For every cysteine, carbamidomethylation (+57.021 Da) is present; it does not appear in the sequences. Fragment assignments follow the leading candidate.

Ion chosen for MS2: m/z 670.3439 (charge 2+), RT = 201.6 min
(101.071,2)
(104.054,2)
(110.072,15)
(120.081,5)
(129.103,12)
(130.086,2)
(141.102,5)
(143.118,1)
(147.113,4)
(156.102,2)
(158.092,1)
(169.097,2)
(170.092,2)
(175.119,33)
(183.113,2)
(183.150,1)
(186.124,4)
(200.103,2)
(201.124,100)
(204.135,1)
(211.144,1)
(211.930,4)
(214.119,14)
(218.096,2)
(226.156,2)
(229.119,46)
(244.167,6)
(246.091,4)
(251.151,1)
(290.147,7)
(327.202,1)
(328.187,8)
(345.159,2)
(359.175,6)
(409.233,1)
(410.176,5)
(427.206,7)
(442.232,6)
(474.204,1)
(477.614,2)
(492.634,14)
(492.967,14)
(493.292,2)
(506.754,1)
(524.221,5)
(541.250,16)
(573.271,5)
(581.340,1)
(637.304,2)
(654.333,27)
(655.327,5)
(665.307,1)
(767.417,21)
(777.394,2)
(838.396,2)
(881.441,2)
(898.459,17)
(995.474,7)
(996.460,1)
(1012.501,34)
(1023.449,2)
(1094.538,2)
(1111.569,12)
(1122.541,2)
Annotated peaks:
* 175.119 = y1
* 290.147 = y2
* 427.206 = y3
* 541.250 = y4
* 654.333 = y5
* 767.417 = y6
* 898.459 = y7
* 1012.501 = y8
* 506.754 = y8^2+
* 1111.569 = y9
* 229.119 = b2
* 328.187 = b3
* 442.232 = b4
* 573.271 = b5
* 158.092 = y1-NH3
* 410.176 = y3-NH3
* 524.221 = y4-NH3
* 637.304 = y5-NH3
* 995.474 = y8-NH3
* 1094.538 = y9-NH3
* 201.124 = a2
* 186.124 = int(VN-CO)
* 214.119 = int(VN)
* 218.096 = int(NM-CO)
* 246.091 = int(NM)
* 327.202 = int(IVN)
* 345.159 = int(VNM)
* 359.175 = int(NML)
* 104.054 = imm(M)
* 110.072 = imm(H)
Putative IDs:
* DIVNMLLNHDR 0.99
Modified residues: none
Molecular formula: C56H94N18O18S
Calculated mass: 1338.6714 Da
Mass error: +1.4 ppm
Explained intensity: 78%
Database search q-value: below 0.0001
Protein match: Alpha-1,4 glucan phosphorylase (PYGL, A0ABI7VWS2)
Residues: 791-801
Protein's organism: Felis catus
Order not shown by the fragments: D1-I2

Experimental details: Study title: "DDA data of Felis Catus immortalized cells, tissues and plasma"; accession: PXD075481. Source species: Felis catus. The sample: material: brain tissue; health: healthy. Proteins were cut into peptides with trypsin. Mass spectrometer: Q Exactive HF. Fragmentation method: HCD.